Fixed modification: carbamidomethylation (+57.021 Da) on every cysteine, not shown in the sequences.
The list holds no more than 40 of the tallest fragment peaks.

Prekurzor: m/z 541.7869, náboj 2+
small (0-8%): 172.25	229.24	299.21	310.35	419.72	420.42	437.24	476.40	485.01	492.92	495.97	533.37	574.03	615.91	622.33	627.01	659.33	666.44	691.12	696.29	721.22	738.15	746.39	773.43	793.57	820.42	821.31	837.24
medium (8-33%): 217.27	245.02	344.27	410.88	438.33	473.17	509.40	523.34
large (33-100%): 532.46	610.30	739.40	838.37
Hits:
  MLVETAQER[Label:13C(6)] (99%)
Modified residues: a heavy SILAC label on R9 | Elemental formula: C38[13C]6H77N13O16S | Share of listed intensity explained: 77% | Bond coverage: 7 of 8 | Precursor neutral mass: 1081.559 Da | Order taken from the database: E8-R9
Peak annotations: 310.35 [y2], 438.33 [y3], 509.40 [y4], 610.30 [y5], 739.40 [y6], 838.37 [y7], 419.72 [y7++], 476.40 [y8++], 245.02 [b2], 344.27 [b3], 473.17 [b4], 773.43 [b7], 721.22 [y6-H2O], 820.42 [y7-H2O], 410.88 [y7-H2O++], 217.27 [a2], 532.46 [parent-H2O++]

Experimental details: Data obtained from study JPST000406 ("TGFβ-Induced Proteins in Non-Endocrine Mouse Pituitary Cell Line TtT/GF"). Sample organism: Mus musculus. Conditions of this sample: strain: TtT/GF; material: cultured cells; silac mix: vehicle (light) and SB431542 TGFβ receptor I inhibitor (heavy); fraction: fraction 4. The digest was prepared with trypsin. Data acquired on LTQ Orbitrap. Fragments were measured at unit resolution, so match them within 0.5 m/z.